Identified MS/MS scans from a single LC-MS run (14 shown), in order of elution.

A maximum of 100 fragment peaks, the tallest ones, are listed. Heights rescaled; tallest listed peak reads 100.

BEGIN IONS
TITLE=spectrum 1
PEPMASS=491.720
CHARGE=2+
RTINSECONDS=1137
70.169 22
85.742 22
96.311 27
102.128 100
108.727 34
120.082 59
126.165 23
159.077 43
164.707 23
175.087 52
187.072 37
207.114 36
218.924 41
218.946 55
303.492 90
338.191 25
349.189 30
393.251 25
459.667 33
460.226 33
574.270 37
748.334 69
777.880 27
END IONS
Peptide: FSSSGGGGGGGR - probable, 85%; alternatively another sequence or form - unlikely, 15%
Monoisotopic mass: 981.4264 Da | Share of listed intensity explained: 25% | Order not shown by the fragments: F1-S2, G7-R12
Peaks accounted for: 120.08 -> immonium F, 207.11 -> a2, 460.23 -> y6, 574.27 -> y8, 748.33 -> y10

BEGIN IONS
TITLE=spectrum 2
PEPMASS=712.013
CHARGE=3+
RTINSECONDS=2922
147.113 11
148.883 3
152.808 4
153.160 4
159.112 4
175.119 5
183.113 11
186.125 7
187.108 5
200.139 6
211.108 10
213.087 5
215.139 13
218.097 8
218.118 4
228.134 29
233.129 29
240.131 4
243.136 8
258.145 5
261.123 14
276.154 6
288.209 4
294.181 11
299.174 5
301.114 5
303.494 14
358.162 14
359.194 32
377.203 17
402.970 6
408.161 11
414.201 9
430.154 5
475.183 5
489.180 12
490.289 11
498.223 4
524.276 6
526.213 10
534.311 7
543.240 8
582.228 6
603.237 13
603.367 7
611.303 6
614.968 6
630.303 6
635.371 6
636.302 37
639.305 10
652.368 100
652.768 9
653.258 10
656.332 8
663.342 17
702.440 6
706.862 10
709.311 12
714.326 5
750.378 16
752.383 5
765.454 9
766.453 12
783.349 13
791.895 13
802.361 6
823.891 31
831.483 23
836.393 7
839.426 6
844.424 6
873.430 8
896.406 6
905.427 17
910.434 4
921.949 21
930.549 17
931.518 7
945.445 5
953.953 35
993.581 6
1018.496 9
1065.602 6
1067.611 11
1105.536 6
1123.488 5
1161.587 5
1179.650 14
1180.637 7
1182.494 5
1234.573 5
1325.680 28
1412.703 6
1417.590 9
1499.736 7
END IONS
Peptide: INPYM[+15.9949]SSPC[+58.0055]HVEVILTEK - probable, 90%
Peaks accounted for: 147.11 -> y1, 200.14 -> a2, 211.11 -> b2-NH3, 228.13 -> b2, 258.15 -> y2-H2O, 276.15 -> y2, 359.19 -> y3-H2O, 377.20 -> y3, 408.16 -> internal PYM[+15.9949], 490.29 -> y4, 534.31 -> y9++, 603.37 -> y5, 636.30 -> y16+++, 663.34 -> y11++, 702.44 -> y6, 706.86 -> y12++, 750.38 -> y13++, 791.90 -> y14-CH4SO++, 823.89 -> y14++, 831.48 -> y7, 873.43 -> y15-CH4SO++, 896.41 -> y15-H2O++, 905.43 -> y15++, 921.95 -> y16-CH4SO++, 930.55 -> y8, 945.45 -> y16-NH3++, 953.95 -> y16++, 1067.61 -> y9, 1325.68 -> y11, 1412.70 -> y12, 1499.74 -> y13

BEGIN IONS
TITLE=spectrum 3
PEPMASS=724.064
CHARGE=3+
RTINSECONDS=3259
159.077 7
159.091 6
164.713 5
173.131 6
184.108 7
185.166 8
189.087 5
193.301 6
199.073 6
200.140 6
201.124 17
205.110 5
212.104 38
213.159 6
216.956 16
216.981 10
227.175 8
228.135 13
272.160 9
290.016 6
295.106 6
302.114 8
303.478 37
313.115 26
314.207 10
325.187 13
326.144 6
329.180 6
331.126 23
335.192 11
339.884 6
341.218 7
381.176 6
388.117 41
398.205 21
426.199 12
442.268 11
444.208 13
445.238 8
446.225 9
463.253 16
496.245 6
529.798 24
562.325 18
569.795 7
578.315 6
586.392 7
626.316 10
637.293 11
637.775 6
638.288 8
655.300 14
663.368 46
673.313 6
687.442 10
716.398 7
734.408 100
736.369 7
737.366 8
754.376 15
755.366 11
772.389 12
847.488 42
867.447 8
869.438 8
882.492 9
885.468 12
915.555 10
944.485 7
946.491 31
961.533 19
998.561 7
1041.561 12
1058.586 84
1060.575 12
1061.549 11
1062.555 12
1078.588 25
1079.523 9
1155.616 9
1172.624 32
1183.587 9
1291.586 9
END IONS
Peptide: ESNIQTVLINPNIATVQTSK - confident, 99%
Monoisotopic mass: 2169.1641 Da | Share of listed intensity explained: 64% | Order not shown by the fragments: E1-N3, Q5-T6, T18-K20
Peaks accounted for: 184.11 -> internal NP-CO, 185.17 -> internal VL-CO, 189.09 -> a2, 199.07 -> b2-H2O, 200.14 -> internal NI-CO, 201.12 -> internal TV, 212.10 -> internal NP, 213.16 -> internal VL, 227.18 -> internal LI, 228.14 -> internal NI, 272.16 -> internal ATV, 313.12 -> b3-H2O, 314.21 -> internal TVL, 325.19 -> internal INP, 326.14 -> internal NPN, 329.18 -> internal QTV, 331.13 -> b3, 335.19 -> y3, 341.22 -> internal LIN, 426.20 -> b4-H2O, 442.27 -> internal IQTV, 444.21 -> b4, 445.24 -> y4-H2O, 446.23 -> y4-NH3, 463.25 -> y4, 529.80 -> y10++, 562.33 -> y5, 578.32 -> y11-NH3++, 655.30 -> b6-H2O, 663.37 -> y6, 673.31 -> b6, 716.40 -> y7-H2O, 734.41 -> y7, 754.38 -> b7-H2O, 755.37 -> b7-NH3, 772.39 -> b7, 847.49 -> y8, 867.45 -> b8-H2O, 885.47 -> b8, 961.53 -> y9, 998.56 -> b9, 1041.56 -> y10-NH3, 1058.59 -> y10, 1155.62 -> y11-NH3, 1172.62 -> y11

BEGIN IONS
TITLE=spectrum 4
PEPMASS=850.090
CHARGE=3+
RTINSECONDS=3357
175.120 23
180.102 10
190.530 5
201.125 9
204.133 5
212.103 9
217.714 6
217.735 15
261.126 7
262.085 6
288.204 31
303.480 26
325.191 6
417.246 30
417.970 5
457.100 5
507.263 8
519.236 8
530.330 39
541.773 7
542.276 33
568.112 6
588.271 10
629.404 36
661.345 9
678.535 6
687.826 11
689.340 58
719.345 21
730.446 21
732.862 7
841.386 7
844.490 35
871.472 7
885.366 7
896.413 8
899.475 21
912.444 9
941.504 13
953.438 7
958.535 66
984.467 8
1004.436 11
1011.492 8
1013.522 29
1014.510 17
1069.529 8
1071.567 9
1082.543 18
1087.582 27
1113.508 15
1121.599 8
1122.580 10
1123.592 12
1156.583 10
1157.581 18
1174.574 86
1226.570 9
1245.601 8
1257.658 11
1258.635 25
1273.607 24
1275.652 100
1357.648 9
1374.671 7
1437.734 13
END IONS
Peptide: AVYAHFPINC[+58.0055]VTSENNTVIEIR - probable, 90%
Peaks accounted for: 175.12 -> y1, 201.13 -> internal VT, 288.20 -> y2, 417.25 -> y3, 507.26 -> b9++, 519.24 -> internal YAHF, 530.33 -> y4, 542.28 -> b5, 629.40 -> y5, 661.35 -> a6, 687.83 -> b12++, 689.34 -> b6, 730.45 -> y6, 844.49 -> y7, 899.48 -> b8, 941.50 -> y8-NH3, 958.54 -> y8, 1013.52 -> b9, 1087.58 -> y9, 1156.58 -> y10-H2O, 1157.58 -> y10-NH3, 1257.66 -> y11-H2O, 1258.64 -> y11-NH3, 1273.61 -> b11, 1275.65 -> y11, 1374.67 -> b12

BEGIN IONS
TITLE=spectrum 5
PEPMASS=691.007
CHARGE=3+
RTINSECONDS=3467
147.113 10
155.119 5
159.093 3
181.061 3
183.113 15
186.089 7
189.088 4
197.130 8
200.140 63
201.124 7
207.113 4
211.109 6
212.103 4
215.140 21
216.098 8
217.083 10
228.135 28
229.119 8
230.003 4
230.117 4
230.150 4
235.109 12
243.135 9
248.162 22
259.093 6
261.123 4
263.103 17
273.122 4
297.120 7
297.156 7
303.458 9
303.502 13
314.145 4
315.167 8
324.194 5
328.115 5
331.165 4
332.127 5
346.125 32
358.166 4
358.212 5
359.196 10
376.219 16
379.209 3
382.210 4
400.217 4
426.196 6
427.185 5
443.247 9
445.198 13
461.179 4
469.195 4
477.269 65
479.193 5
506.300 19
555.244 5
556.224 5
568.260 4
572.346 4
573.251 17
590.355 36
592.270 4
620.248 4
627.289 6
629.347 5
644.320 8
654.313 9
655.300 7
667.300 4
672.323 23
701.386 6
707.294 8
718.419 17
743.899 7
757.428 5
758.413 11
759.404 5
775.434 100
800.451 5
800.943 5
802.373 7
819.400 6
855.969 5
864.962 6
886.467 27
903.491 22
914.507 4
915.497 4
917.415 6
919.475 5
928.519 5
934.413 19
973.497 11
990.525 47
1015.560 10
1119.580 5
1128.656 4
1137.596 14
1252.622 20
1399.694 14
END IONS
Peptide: NLSEEVFDFSQGQITQTK - confident, 99%
Monoisotopic mass: 2069.9906 Da | Share of listed intensity explained: 80% | Order not shown by the fragments: N1-L2
Peaks accounted for: 147.11 -> y1, 183.11 -> internal LS-H2O, 186.09 -> internal QG, 189.09 -> internal SE-CO, 197.13 -> internal IT-H2O, 200.14 -> a2, 201.12 -> internal LS, 207.11 -> internal FS-CO, 211.11 -> b2-NH3, 212.10 -> internal TQ-H2O, 215.14 -> internal IT, 216.10 -> internal SQ, 217.08 -> internal SE, 228.14 -> b2, 229.12 -> internal EV, 230.12 -> internal TQ, 230.15 -> y2-H2O, 235.11 -> internal FS, 248.16 -> y2, 259.09 -> internal EE, 263.10 -> internal FD, 273.12 -> internal SQG, 297.16 -> b3-H2O, 314.15 -> internal QGQ, 315.17 -> b3, 328.12 -> internal SEE-H2O, 331.17 -> internal TQT, 346.13 -> internal SEE, 358.21 -> y3-H2O, 359.20 -> y3-NH3, 376.22 -> y3, 426.20 -> b4-H2O, 427.19 -> b4-NH3, 443.25 -> y8-H2O++, 445.20 -> internal SEEV, 477.27 -> y4, 555.24 -> b5-H2O, 556.22 -> b5-NH3, 572.35 -> y5-H2O, 573.25 -> b5, 590.36 -> y5, 654.31 -> b6-H2O, 655.30 -> b6-NH3, 672.32 -> b6, 701.39 -> y6-NH3, 718.42 -> y6, 757.43 -> y7-H2O, 758.41 -> y7-NH3, 775.43 -> y7, 802.37 -> b7-NH3, 819.40 -> b7, 886.47 -> y8-NH3, 903.49 -> y8, 934.41 -> b8, 973.50 -> y9-NH3, 990.53 -> y9, 1119.58 -> y10-H2O, 1137.60 -> y10, 1252.62 -> y11, 1399.69 -> y12

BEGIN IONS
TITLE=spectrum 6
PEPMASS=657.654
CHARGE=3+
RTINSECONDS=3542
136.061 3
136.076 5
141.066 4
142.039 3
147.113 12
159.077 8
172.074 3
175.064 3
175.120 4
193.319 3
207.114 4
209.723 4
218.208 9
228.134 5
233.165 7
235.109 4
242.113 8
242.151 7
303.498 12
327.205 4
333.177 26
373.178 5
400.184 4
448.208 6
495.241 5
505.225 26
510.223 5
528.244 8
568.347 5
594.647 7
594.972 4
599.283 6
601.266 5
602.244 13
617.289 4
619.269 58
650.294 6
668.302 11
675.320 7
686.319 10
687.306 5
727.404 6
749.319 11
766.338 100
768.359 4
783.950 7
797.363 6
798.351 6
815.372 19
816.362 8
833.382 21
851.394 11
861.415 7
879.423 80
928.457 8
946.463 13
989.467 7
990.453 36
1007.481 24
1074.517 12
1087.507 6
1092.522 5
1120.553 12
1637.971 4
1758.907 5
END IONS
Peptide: GTTGTQASFLQLFNGDGEK - confident, 99%
Monoisotopic mass: 1969.9381 Da | Share of listed intensity explained: 68% | Order not shown by the fragments: G1-T2, T3-A7, S8-F9, G17-E18
Peaks accounted for: 141.07 -> b2-H2O, 147.11 -> y1, 159.08 -> b2, 172.07 -> internal NG, 207.11 -> internal SF-CO, 235.11 -> internal SF, 242.11 -> b3-H2O, 242.15 -> internal LQ, 333.18 -> y3, 400.18 -> b5-H2O, 448.21 -> y4, 495.24 -> y9-H2O++, 505.23 -> y5, 528.24 -> b6-H2O, 599.28 -> b7-H2O, 602.24 -> y6-NH3, 617.29 -> b7, 619.27 -> y6, 766.34 -> y7, 833.38 -> b9-H2O, 851.39 -> b9, 861.42 -> y8-H2O, 879.42 -> y8, 946.46 -> b10-H2O, 989.47 -> y9-H2O, 990.45 -> y9-NH3, 1007.48 -> y9, 1074.52 -> b11-H2O

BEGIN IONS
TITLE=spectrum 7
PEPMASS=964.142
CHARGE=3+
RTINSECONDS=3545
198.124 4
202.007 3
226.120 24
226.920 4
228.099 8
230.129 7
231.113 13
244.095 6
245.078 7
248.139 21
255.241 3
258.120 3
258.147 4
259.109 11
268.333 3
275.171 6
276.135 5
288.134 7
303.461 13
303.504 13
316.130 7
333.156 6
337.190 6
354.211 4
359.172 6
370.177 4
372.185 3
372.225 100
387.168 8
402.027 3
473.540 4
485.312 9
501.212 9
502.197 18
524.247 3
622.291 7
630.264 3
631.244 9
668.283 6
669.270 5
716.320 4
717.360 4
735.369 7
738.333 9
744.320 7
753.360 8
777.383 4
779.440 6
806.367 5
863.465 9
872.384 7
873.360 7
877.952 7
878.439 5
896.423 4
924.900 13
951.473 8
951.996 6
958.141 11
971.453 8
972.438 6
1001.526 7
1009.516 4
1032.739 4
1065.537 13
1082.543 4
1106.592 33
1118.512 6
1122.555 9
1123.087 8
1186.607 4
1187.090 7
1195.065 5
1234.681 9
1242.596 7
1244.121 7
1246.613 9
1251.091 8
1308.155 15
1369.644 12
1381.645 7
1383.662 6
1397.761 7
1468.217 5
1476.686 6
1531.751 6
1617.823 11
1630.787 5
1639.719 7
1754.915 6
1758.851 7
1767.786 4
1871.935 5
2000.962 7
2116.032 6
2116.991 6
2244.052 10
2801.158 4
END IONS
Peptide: QFGADEIEVFHGYYKPTEFFIPQK - confident, 99%
Monoisotopic mass: 2889.4014 Da | Share of listed intensity explained: 60% | Order not shown by the fragments: Q1-F2, E6-I7, E8-V9, G12-Y13, T17-E18, Q23-K24
Peaks accounted for: 198.12 -> internal PQ-CO, 226.12 -> internal PQ, 244.10 -> internal GAD, 245.08 -> internal DE, 248.14 -> a2, 258.12 -> b2-H2O, 258.15 -> y2-NH3, 259.11 -> b2-NH3, 275.17 -> y2, 276.14 -> b2, 316.13 -> b3-NH3, 333.16 -> b3, 372.23 -> y3, 387.17 -> b4-NH3, 485.31 -> y4, 501.21 -> b5-H2O, 502.20 -> b5-NH3, 622.29 -> internal PTEFF, 630.26 -> b6-H2O, 631.24 -> b6-NH3, 735.37 -> internal PTEFFI, 738.33 -> b13-H2O++, 744.32 -> b7-NH3, 779.44 -> y6, 872.38 -> b8-H2O, 873.36 -> b8-NH3, 877.95 -> y14++, 951.47 -> y15++, 958.14 -> p-H2O+++, 971.45 -> b9-H2O, 972.44 -> b9-NH3, 1009.52 -> y8, 1065.54 -> y17++, 1106.59 -> y9, 1118.51 -> b10-H2O, 1186.61 -> y19++, 1195.07 -> b20-NH3++, 1234.68 -> y10, 1244.12 -> y20++, 1251.09 -> b21-H2O++, 1308.16 -> y22++, 1397.76 -> y11, 1617.82 -> y13, 1639.72 -> b14-NH3, 1754.92 -> y14, 1767.79 -> b15-NH3

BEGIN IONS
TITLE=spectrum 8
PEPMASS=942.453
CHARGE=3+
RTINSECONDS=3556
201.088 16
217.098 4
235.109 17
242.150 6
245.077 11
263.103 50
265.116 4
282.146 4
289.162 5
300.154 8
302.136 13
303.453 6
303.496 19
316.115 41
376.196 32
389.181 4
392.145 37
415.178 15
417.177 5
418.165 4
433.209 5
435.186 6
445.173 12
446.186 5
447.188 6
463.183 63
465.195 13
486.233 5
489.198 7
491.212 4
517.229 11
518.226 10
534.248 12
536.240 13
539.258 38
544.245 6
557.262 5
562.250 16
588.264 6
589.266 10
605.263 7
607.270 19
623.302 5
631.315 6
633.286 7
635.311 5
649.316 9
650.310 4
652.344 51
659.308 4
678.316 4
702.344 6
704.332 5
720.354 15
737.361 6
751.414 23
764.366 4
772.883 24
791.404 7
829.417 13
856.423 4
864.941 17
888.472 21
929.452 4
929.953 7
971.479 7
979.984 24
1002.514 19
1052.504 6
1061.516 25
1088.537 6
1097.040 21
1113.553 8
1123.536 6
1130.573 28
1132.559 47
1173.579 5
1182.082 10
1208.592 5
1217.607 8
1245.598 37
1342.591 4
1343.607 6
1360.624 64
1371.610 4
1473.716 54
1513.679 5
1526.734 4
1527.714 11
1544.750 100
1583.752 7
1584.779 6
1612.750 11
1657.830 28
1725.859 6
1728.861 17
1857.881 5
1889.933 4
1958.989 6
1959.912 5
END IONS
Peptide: FDEAVAAYTEAIALDDQNHVLYSNR - confident, 99%
Monoisotopic mass: 2824.3304 Da | Share of listed intensity explained: 78% | Order not shown by the fragments: F1-D2, N24-R25
Peaks accounted for: 201.09 -> internal EA, 235.11 -> a2, 242.15 -> internal AVA, 245.08 -> internal DE, 263.10 -> b2, 282.15 -> internal EAV-H2O, 289.16 -> y2, 300.15 -> internal EAV, 302.14 -> internal TEA, 316.12 -> internal DEA, 376.20 -> y3, 392.15 -> b3, 435.19 -> a4, 445.17 -> b4-H2O, 463.18 -> b4, 539.26 -> y4, 544.25 -> b5-H2O, 562.25 -> b5, 623.30 -> y10++, 633.29 -> b6, 635.31 -> y5-NH3, 652.34 -> y5, 704.33 -> b7, 737.36 -> y12++, 751.41 -> y6, 764.37 -> y13-NH3++, 772.88 -> y13++, 829.42 -> y14++, 856.42 -> y15-NH3++, 864.94 -> y15++, 888.47 -> y7, 929.45 -> y16++, 929.95 -> y16++ M+1, 971.48 -> y17-NH3++, 979.98 -> y17++, 1002.51 -> y8, 1052.50 -> y18-H2O++, 1061.52 -> y18++, 1088.54 -> y19-NH3++, 1097.04 -> y19++, 1113.55 -> y9-NH3, 1123.54 -> y20-H2O++, 1130.57 -> y9, 1132.56 -> y20++, 1173.58 -> y21-NH3++, 1182.08 -> y21++, 1208.59 -> y22-H2O++, 1217.61 -> y22++, 1245.60 -> y10, 1343.61 -> y11-NH3, 1360.62 -> y11, 1473.72 -> y12, 1526.73 -> y13-H2O, 1527.71 -> y13-NH3, 1544.75 -> y13, 1657.83 -> y14, 1728.86 -> y15, 1958.99 -> y17

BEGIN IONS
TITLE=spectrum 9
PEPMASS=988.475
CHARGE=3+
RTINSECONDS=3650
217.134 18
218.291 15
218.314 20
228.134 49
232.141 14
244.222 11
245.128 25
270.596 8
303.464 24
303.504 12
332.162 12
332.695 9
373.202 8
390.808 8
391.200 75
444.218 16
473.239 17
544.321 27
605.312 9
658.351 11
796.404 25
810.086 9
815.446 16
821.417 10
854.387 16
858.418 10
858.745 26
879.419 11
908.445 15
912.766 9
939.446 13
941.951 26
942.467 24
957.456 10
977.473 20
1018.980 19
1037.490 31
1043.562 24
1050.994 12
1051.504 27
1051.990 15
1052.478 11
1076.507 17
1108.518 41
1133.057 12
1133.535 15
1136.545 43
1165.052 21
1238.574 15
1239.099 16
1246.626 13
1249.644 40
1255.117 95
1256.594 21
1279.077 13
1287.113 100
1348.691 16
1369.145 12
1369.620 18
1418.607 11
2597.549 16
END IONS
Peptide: NLYPFIDM[+15.9949]AYQGFATGDIDRDAQAVR - probable, 90%
Monoisotopic mass: 2962.3920 Da | Share of listed intensity explained: 48% | Order not shown by the fragments: N1-L2, Y10-Q11, G12-D17, I18-D19, R20-D21, A22-R26
Peaks accounted for: 228.13 -> b2, 391.20 -> b3, 473.24 -> internal PFID, 544.32 -> y5, 796.40 -> y15++, 815.45 -> y7, 912.77 -> y24+++, 941.95 -> y17++, 977.47 -> y18++, 1043.56 -> y9, 1050.99 -> y19++, 1051.50 -> y19++ M+1, 1076.51 -> y20-CH4SO++, 1108.52 -> y20++, 1133.06 -> y21-CH4SO++, 1165.05 -> y21++, 1238.57 -> y22++, 1255.12 -> y23-CH4SO++, 1287.11 -> y23++

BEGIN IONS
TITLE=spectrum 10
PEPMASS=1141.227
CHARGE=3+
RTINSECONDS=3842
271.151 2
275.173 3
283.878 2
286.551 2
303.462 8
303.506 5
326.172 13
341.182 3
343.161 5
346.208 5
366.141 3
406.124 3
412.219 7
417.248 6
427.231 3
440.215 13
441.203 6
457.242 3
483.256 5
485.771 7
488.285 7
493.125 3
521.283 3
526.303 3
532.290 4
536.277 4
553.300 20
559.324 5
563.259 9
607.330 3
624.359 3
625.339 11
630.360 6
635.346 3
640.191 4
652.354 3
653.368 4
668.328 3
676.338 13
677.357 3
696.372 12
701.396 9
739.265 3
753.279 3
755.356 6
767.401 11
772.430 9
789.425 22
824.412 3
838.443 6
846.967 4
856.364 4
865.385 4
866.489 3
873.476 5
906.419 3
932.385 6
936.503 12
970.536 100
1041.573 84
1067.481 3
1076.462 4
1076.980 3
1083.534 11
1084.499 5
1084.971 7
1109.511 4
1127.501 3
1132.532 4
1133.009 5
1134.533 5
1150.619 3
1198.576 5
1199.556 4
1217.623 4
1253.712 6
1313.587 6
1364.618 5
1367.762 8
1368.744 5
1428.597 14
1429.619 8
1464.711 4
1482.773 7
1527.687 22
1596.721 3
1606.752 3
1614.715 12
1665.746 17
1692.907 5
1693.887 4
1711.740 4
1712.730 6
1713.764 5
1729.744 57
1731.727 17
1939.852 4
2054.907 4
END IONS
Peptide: NRYELLFM[+15.9949]DDDVSDPLDNLVAPTAAAAAAAAGK - confident, 99%
Monoisotopic mass: 3420.6508 Da | Share of listed intensity explained: 75% | Order not shown by the fragments: N1-R2, Y3-E4, P15-L16, L19-V20, A31-K33
Peaks accounted for: 271.15 -> b2, 275.17 -> y3, 326.17 -> internal DPL, 341.18 -> internal APTA, 343.16 -> internal LDN, 346.21 -> y4, 412.22 -> internal PTAAA, 417.25 -> y5, 440.22 -> internal PLDN, 441.20 -> internal DPLD, 483.26 -> internal PTAAAA, 485.77 -> y12++, 488.29 -> y6, 493.13 -> internal M[+15.9949]DDD, 521.28 -> y13++, 553.30 -> internal PLDNL, 559.32 -> y7, 563.26 -> b4, 630.36 -> y8, 676.34 -> b5, 701.40 -> y9, 772.43 -> y10, 789.43 -> b6, 838.44 -> y19-NH3++, 846.97 -> y19++, 856.36 -> b14-H2O++, 865.39 -> b14++, 873.48 -> y11, 936.50 -> b7, 970.54 -> y12, 1041.57 -> y13, 1076.46 -> b18-NH3++, 1083.53 -> b8, 1084.97 -> b18++, 1132.53 -> b19-H2O++, 1133.01 -> b19-NH3++, 1198.58 -> b9, 1253.71 -> y15, 1313.59 -> b10, 1364.62 -> b11-CH4SO, 1367.76 -> y16, 1428.60 -> b11, 1482.77 -> y17, 1527.69 -> b12, 1596.72 -> b13-H2O, 1614.72 -> b13, 1665.75 -> b14-CH4SO, 1692.91 -> y19, 1711.74 -> b14-H2O, 1712.73 -> b14-NH3, 1729.74 -> b14, 1939.85 -> b16, 2054.91 -> b17

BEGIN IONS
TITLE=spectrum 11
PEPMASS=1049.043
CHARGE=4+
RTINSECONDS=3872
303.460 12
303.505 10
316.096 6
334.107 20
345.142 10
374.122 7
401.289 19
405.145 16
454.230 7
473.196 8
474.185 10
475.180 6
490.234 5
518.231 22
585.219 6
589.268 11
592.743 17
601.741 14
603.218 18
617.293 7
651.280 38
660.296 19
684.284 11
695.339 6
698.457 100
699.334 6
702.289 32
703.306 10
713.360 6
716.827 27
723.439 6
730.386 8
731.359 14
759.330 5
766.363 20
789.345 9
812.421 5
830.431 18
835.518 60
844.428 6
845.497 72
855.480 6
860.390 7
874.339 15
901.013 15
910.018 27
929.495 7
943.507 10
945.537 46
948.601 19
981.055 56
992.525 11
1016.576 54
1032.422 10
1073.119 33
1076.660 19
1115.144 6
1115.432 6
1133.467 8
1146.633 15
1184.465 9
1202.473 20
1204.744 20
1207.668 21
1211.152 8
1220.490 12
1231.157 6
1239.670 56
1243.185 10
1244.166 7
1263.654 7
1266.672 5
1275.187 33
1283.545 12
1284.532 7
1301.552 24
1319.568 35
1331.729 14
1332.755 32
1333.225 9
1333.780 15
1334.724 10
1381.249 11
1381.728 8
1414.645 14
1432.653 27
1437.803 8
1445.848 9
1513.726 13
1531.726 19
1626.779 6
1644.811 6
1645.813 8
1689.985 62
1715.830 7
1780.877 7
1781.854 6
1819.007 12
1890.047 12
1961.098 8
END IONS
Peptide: TQDEEVGDGTTSVIVLAGEM[+15.9949]LAAAEPFLQQQIHPTVIIR - confident, 99%
Monoisotopic mass: 4192.1362 Da | Share of listed intensity explained: 70% | Order not shown by the fragments: T1-D3, G9-T10, P26-F27, L28-Q30, P34-V36, I37-R39
Peaks accounted for: 316.10 -> internal GEM[+15.9949]-H2O, 334.11 -> internal GEM[+15.9949], 345.14 -> b3, 374.12 -> internal DEE, 401.29 -> y3, 405.15 -> internal AGEM[+15.9949], 474.19 -> b4, 585.22 -> b5-H2O, 603.22 -> b5, 684.28 -> b6-H2O, 698.46 -> y6, 702.29 -> b6, 723.44 -> y12++, 759.33 -> b7, 835.52 -> y7, 845.50 -> y14++, 874.34 -> b8, 901.01 -> y15-H2O++, 910.02 -> y15++, 945.54 -> y16++, 948.60 -> y8, 981.06 -> y17++, 1016.58 -> y18++, 1032.42 -> b10, 1073.12 -> y19++, 1076.66 -> y9, 1133.47 -> b11, 1146.63 -> y20++, 1202.47 -> b12-H2O, 1207.67 -> y22-CH4SO++, 1211.15 -> y21++, 1220.49 -> b12, 1231.16 -> y22-NH3++, 1239.67 -> y22++, 1243.19 -> y23-CH4SO++, 1266.67 -> y23-NH3++, 1275.19 -> y23++, 1301.55 -> b13-H2O, 1319.57 -> b13, 1331.73 -> y24++, 1381.25 -> y25++, 1414.65 -> b14-H2O, 1432.65 -> b14, 1437.80 -> y26++, 1445.85 -> y12, 1513.73 -> b15-H2O, 1531.73 -> b15, 1626.78 -> b16-H2O, 1644.81 -> b16, 1645.81 -> b16 M+1, 1689.99 -> y14, 1715.83 -> b17, 1819.01 -> y15, 1890.05 -> y16, 1961.10 -> y17

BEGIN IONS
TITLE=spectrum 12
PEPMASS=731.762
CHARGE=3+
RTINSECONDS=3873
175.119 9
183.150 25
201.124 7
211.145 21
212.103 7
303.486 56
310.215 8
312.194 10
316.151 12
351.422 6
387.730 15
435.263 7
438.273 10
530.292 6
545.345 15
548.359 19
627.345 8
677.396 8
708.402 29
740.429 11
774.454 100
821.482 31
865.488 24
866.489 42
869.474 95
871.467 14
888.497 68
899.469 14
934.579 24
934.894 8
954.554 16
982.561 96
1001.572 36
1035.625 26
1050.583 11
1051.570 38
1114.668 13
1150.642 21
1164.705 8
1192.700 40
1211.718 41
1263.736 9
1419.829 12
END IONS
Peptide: ELREVIELPLLNPELFLR - confident, 99%
Monoisotopic mass: 2192.2569 Da | Share of listed intensity explained: 61% | Order not shown by the fragments: E1-V5, L15-L17
Peaks accounted for: 175.12 -> y1, 183.15 -> internal LP-CO, 211.15 -> internal LP, 212.10 -> internal NP, 387.73 -> y6++, 438.27 -> internal PLLN, 548.36 -> y4, 627.35 -> b5, 677.40 -> y5, 740.43 -> b6, 774.45 -> y6, 869.47 -> b7, 871.47 -> y7-NH3, 888.50 -> y7, 982.56 -> b8, 1001.57 -> y8, 1114.67 -> y9, 1164.71 -> a10, 1192.70 -> b10, 1211.72 -> y10, 1419.83 -> b12

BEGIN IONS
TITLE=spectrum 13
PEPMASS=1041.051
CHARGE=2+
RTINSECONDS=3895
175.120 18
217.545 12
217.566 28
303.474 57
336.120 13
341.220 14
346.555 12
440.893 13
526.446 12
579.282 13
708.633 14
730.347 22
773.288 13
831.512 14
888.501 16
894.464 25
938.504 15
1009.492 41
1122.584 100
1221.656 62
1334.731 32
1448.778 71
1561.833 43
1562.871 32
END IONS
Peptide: GYDALLNLVLDNTVEYLR - confident, 99%
Monoisotopic mass: 2080.0841 Da | Share of listed intensity explained: 64% | Order not shown by the fragments: G1-D3, A4-L5, N12-L17
Peaks accounted for: 175.12 -> y1, 336.12 -> b3, 341.22 -> internal LLN, 730.35 -> b7-NH3, 894.46 -> y7, 1009.49 -> y8, 1122.58 -> y9, 1221.66 -> y10, 1334.73 -> y11, 1448.78 -> y12, 1561.83 -> y13

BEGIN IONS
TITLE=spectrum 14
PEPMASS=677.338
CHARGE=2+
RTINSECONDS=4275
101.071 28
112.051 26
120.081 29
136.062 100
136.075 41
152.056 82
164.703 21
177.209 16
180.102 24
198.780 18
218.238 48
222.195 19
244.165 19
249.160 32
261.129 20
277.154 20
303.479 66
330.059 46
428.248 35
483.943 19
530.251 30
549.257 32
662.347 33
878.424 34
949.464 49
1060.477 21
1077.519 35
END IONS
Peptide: YIQATDLSEASR - probable, 90%
Monoisotopic mass: 1352.6572 Da | Share of listed intensity explained: 35% | Order not shown by the fragments: Y1-I2, T5-D6, S8-R12
Peaks accounted for: 101.07 -> immonium Q, 136.08 -> immonium Y, 249.16 -> a2, 277.15 -> b2, 530.25 -> y10-H2O++, 549.26 -> y5, 662.35 -> y6, 878.42 -> y8, 949.46 -> y9, 1077.52 -> y10

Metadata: In terms of species, the sample is from Drosophila melanogaster. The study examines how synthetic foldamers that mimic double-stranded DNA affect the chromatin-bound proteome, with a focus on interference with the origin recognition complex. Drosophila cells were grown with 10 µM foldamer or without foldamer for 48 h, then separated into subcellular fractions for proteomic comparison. The protease here was trypsin. The fragmentation method was HCD, and the measurements were made on Q Exactive HF.